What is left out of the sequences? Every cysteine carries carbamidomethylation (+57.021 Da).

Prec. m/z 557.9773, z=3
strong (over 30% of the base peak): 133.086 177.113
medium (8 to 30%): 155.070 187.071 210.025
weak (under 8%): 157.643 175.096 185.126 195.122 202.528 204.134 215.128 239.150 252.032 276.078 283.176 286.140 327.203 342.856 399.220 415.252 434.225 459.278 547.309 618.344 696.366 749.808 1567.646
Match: DAVIGSLADIVAITEGK
Match confidence: 90%
PTMs: none | Molecular formula: C73H126N18O26 | Precursor mass error: +0.6 ppm | Share of listed intensity explained: 15% | Bond coverage: 7 of 16 | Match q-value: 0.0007 | Measured neutral mass: 1670.910 Da
What each peak is:
ion	m/z
b(2)	187.07
y(2)	204.13
b(3)	286.14
b(4)	399.22
y(4)	434.23
y(5)	547.31
y(6)	618.34

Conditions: Protein cleavage by trypsin. The instrument in this experiment was Orbitrap Fusion. The software merged each recognised isotope cluster into one peak at charge 1.